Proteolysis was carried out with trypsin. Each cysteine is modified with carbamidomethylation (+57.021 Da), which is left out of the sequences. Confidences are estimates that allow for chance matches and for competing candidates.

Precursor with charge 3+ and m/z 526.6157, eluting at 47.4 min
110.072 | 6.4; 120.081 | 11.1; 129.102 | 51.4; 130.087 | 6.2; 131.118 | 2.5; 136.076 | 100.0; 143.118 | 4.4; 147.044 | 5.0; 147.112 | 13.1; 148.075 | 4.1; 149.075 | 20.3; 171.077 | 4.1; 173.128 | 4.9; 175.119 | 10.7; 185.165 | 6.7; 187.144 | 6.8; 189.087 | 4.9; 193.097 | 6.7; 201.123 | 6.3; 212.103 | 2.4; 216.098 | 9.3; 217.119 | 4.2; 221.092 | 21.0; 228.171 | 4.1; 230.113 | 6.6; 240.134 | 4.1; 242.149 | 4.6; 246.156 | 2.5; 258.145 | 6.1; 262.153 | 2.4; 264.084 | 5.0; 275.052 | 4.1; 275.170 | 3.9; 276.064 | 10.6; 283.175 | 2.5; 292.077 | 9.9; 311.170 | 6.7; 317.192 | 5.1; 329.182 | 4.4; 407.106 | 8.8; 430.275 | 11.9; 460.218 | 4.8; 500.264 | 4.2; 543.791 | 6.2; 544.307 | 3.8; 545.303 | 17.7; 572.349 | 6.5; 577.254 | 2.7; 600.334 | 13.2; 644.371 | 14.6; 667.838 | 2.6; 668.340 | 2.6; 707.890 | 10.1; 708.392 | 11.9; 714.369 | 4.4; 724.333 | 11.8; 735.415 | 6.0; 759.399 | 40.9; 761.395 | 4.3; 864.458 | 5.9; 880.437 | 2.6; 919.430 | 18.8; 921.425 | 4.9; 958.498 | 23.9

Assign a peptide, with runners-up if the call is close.
YGATVKPFNPEVQK, secure

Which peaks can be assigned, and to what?
120.08 (imm. F); 129.10 (y1-H2O); 130.09 (y1-NH3); 136.08 (imm. Y); 147.11 (y1); 193.10 (a2); 212.10 (int(GAT-H2O)); 221.09 (b2); 230.11 (int(GAT)); 258.15 (y2-NH3); 275.17 (y2); 329.18 (int(GATV)); 543.79 (y9^2); 600.33 (y5); 707.89 (y13^2); 708.39 (y13^2+i); 714.37 (y6); 864.46 (b8); 958.50 (y8)

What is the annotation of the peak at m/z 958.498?
The m/z 958.498 peak is y8, meaning the last 8 residues (PFNPEVQK), charge 1+.

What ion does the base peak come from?
m/z 136.076: imm. Y, the immonium ion of tyrosine.

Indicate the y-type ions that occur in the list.
y1, y2, y5, y6, y8, y9 and y13.

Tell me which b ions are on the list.
b2 and b8.